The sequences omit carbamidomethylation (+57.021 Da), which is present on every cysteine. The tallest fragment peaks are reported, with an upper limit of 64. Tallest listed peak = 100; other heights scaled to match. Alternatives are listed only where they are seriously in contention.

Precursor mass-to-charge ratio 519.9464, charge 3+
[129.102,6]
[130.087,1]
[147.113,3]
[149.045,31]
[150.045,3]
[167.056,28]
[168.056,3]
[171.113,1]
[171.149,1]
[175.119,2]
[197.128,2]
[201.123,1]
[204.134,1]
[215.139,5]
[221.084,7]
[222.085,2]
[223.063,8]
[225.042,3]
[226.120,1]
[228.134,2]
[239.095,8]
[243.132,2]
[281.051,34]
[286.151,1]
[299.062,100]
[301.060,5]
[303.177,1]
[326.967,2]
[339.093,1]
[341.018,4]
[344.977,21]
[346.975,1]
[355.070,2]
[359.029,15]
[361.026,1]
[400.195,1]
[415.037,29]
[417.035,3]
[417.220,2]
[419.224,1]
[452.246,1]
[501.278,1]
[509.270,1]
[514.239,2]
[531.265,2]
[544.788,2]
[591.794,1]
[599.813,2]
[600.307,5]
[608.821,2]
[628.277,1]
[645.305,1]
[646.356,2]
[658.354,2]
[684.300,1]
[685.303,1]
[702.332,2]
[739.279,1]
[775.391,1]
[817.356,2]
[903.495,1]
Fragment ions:
m/z 147.113: y1 +K
m/z 419.224: y4 +NSA
m/z 646.356: y6 +NL
m/z 775.391: y7 +E
m/z 903.495: y8 +K
m/z 452.246: y8^2
m/z 509.270: y9^2 +N
m/z 544.788: y10^2 +A
m/z 608.821: y11^2 +Q
m/z 658.354: y12^2 +V
m/z 243.132: b2 +EL
m/z 129.102: y1-18
m/z 130.087: y1-17
m/z 201.123: y2-17
m/z 599.813: y11-18^2
m/z 600.307: y11-17^2
m/z 215.139: a2
Suggested sequence: ELVQANKENLNSAK
Probability: 90%
Elemental formula: C65H112N20O24
Monoisotopic mass: 1556.8158 Da
Error: +1.0 ppm
Share of listed intensity explained: 10%
Backbone bonds with an ion: 9 of 13
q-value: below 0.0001
Precursor neutral mass: 1556.817 Da
Stretches of unproven order: E1-L2, N9-L10, N11-A13

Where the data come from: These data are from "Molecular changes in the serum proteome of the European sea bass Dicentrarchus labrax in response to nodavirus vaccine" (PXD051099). The sample is from Dicentrarchus labrax. The sample: material: blood serum. The peptides come from proteins digested with trypsin. Measured on Orbitrap Exploris 480.